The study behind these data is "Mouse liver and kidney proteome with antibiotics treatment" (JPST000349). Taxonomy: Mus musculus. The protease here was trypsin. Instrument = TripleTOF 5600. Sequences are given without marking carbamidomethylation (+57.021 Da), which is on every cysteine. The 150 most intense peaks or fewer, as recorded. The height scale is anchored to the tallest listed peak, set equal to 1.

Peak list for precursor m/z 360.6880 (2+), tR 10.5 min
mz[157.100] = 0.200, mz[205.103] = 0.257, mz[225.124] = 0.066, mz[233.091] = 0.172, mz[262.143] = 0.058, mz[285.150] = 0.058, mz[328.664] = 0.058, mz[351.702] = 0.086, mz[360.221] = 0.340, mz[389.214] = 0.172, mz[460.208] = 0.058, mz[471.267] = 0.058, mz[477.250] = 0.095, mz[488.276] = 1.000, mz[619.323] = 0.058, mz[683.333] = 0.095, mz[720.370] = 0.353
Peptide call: TMVGQGK, 98%
Modified residues: none; Chemical formula: C29H53N9O10S; Theoretical neutral mass: 719.3636 Da; Precursor error: -3.0 ppm; Bond coverage: 3 of 6; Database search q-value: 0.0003; Protein: Delta-1-pyrroline-5-carboxylate dehydrogenase, mitochondrial (Aldh4a1, Q8CHT0); Protein positions: 146-152; Protein's organism: Mus musculus; Order not fixed by the main ion series: G4-K7
Assigned peaks:
389.214  y4
488.276  y5
619.323  y6
233.091  b2
205.103  a2
720.370  p